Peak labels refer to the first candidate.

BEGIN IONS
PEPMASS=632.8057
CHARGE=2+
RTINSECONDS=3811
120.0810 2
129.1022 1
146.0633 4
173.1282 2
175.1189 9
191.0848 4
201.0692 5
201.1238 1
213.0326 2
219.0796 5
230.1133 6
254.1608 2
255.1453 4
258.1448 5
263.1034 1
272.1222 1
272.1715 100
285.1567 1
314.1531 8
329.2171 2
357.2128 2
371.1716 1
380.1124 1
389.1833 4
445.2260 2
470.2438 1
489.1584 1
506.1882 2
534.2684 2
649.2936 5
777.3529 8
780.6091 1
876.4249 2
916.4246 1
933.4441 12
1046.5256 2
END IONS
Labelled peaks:
272.1715,y(2)
933.4441,y(8)
175.1189,y(1)
777.3529,y(6)
314.1531,b(3)-H2O
201.0692,b(2)-H2O
219.0796,b(2)
258.1448,internal SLG
649.2936,y(5)
191.0848,a(2)
389.1833,b(4)
255.1453,y(2)-NH3
534.2684,y(4)
173.1282,internal SL-CO
1046.5256,y(9)
120.0810,immonium F
876.4249,y(7)
357.2128,internal SLGV
506.1882,internal QDFD
254.1608,y(2)-H2O
285.1567,internal GVQ
201.1238,internal SL
371.1716,b(4)-H2O
470.2438,b(5)-H2O
263.1034,internal DF
Interpretation: MSLGVQDFDPR (99%)
Modifications: none; Molecular formula: C54H85N15O18S; Calculated monoisotopic mass: 1263.5918 Da; Precursor mass error: +4.0 ppm; Share of listed intensity explained: 89%; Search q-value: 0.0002; Protein: Coproporphyrinogen-III oxidase (THSYN_17785, A0A2K8UAL3); Residues: 171-181; Species: Candidatus Thiodictyon; Observed mass: 1263.597 Da; Order not shown by the fragments: M1-S2, F8-D9

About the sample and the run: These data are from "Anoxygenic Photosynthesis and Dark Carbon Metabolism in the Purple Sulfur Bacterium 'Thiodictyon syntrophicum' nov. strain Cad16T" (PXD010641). Sample source (organism): Candidatus Thiodictyon syntrophicum str. Cad16. Conditions of this sample: strain: Cad16T; genome: GCA_002813775.1; material: cells from in situ dialysis bag culture; medium: autotrophic Pfennig's medium II; setting: Lake Cadagno chemocline, in situ. The digesting enzyme was trypsin. Instrument = Q Exactive; fragmentation = HCD.